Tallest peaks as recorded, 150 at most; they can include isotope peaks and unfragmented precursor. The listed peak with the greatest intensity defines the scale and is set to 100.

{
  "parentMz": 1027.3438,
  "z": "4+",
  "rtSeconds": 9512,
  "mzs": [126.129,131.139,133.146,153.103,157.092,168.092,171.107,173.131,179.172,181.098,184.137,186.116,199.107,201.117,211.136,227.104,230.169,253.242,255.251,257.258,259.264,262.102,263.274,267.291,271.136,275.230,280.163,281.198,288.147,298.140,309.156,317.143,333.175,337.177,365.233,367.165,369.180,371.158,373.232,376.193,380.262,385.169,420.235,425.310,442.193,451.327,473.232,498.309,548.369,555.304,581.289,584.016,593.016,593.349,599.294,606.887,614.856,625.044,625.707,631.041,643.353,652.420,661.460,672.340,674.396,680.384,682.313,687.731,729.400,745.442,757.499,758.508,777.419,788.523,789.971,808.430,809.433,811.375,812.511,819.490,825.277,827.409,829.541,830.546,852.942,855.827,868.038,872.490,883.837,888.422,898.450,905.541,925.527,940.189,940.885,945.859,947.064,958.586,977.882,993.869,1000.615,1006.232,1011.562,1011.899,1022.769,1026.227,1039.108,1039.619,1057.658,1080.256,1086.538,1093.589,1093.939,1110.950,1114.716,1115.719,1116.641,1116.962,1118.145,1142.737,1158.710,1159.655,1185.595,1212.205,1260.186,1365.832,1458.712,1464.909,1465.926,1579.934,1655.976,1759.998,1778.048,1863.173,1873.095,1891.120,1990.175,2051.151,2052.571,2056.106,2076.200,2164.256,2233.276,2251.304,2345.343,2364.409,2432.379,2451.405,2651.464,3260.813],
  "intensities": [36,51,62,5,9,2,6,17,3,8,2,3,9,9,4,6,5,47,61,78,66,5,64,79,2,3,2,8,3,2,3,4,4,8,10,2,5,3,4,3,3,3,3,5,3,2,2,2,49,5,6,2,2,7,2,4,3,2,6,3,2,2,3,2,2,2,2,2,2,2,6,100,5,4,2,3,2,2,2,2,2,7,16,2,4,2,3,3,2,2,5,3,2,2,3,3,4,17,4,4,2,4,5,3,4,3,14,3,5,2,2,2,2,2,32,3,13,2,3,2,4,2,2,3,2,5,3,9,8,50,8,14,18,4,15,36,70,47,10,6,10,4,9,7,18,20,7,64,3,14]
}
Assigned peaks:
* 758.508 = y4
* 1990.175 = b13
* 2451.405 = b18
* 133.146 = tag reporter
* 131.139 = tag reporter
* 1579.934 = b9
* 548.369 = y2
* 126.129 = tag reporter
* 1891.120 = b12
* 1114.716 = b4
* 2364.409 = b17
* 1778.048 = b11
* 958.586 = y6
* 829.541 = y5
* 1873.095 = b12-H2O
* 1759.998 = b11-H2O
* 1039.108 = b14^2
* 3260.813 = b26-NH3
* 2233.276 = b16-H2O
* 199.107 = PT internal
* 1464.909 = b8
* 181.098 = PT-H2O internal
* 1655.976 = y13
* 2251.304 = b16
* 227.104 = PE internal
* 1365.832 = b7
* 369.180 = PGVD internal
* 262.102 = SSS internal
* 1057.658 = y7
* 2164.256 = b15
* 1158.710 = y8
* 1115.719 = b4+i
* 385.169 = PEGT internal
* 661.460 = y3
* 1039.619 = b14^2+i
* 371.158 = SPEG internal
* 298.140 = EAP internal
* 819.490 = y13-H2O^2
* 830.546 = y5+i
* 812.511 = y5-NH3
* 451.327 = y1
Putative IDs:
#1 [+304.2071]-K[+304.2071]YTLPPGVDPTLVSSSLSPEGTLTVEAPLPK[+304.2071]	0.99
Chemical formula: C169[13C]21H312N36[15N]6O56
Calculated mass: 4105.3384 Da
Precursor error: +1.9 ppm
Bond coverage: 20 of 30
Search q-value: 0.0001
Residues whose order the peaks leave open: K1-L4, P5-G7, P10-T11, P19-L23

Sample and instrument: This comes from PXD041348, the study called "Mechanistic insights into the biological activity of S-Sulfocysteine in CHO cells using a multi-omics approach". The biological material was derived from Cricetulus griseus. Experimental condition: run type: fraction series; strain: CHO-K1 GS; material: cells; extract: tryptic peptides, high pH reversed-phase fraction; fraction: fraction 4. The peptides result from digestion with trypsin. Data acquired on timsTOF Pro.